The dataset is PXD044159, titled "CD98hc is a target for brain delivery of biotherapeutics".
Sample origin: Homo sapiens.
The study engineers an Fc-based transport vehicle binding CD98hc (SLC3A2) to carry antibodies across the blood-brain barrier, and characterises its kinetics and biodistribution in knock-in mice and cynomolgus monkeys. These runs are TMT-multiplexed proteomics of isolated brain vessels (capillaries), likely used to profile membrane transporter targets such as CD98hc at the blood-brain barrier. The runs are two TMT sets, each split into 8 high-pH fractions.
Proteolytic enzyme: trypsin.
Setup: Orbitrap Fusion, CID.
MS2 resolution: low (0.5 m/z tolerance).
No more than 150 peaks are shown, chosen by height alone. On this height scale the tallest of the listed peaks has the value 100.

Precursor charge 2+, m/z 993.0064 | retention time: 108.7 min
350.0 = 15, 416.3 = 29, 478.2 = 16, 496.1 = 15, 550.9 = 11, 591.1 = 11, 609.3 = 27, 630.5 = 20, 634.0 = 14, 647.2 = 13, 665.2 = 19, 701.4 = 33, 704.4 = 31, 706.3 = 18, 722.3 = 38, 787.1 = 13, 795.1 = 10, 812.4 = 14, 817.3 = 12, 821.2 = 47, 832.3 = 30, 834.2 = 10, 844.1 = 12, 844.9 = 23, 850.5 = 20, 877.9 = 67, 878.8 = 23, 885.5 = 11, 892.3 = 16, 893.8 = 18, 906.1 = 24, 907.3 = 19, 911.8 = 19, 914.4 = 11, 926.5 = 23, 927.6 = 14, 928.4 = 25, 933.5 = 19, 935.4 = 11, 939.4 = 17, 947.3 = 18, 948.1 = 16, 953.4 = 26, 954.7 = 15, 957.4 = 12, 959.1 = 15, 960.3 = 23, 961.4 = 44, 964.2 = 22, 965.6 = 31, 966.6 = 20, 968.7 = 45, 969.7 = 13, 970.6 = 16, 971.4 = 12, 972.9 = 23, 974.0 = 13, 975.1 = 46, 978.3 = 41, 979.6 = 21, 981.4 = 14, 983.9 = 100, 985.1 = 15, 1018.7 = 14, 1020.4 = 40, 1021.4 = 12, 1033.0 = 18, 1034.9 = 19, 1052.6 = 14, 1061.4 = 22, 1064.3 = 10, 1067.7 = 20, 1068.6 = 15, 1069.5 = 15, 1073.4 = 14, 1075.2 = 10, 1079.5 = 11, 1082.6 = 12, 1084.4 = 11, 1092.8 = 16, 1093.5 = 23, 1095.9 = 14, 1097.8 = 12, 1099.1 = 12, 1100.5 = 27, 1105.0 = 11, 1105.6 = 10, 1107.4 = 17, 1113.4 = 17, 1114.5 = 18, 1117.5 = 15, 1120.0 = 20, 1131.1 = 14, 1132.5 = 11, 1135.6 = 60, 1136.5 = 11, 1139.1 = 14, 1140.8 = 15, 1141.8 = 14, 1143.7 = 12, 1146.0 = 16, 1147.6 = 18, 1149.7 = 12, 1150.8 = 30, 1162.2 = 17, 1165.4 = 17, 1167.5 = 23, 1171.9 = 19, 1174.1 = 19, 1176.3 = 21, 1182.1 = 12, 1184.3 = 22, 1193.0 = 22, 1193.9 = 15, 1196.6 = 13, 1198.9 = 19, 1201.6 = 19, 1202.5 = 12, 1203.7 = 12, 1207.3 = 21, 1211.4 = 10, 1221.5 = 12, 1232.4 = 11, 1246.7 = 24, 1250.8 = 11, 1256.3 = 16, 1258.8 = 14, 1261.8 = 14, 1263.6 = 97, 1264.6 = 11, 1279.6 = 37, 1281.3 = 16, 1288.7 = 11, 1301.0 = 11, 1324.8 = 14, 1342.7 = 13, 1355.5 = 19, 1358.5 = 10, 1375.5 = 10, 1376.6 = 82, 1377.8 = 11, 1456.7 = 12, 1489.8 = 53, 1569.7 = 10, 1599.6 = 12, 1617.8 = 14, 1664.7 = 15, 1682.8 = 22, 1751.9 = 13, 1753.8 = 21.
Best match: ETHQLLQDSTMATLLAGR
Chance of being right: 0.99
Modifications: none
Chemical formula: C83H141N25O29S
Matched intensity: 32%
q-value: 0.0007
From protein: Laminin subunit alpha-1 (LAMA1, P25391)
Position in protein: 2052-2069
Neutral mass: 1983.998 Da
Residues the ladder does not order: E1-T2, T10-M11, G17-R18
Matched peaks:
416.3  y4
630.5  y6
701.4  y7
933.5  y9
1020.4  y10
1135.6  y11
1263.6  y12
1376.6  y13
1489.8  y14
1617.8  y15
877.9  y16²⁺
496.1  b4
609.3  b5
722.3  b6
850.5  b7
965.6  b8
1355.5  b12
1456.7  b13
1569.7  b14
1682.8  b15
1753.8  b16
478.2  b4-H2O
704.4  b6-H2O
832.3  y8 or b7-H2O
983.9  parent-H2O²⁺
966.6  b8+i
1021.4  y10+i
1264.6  y12+i
1377.8  y13+i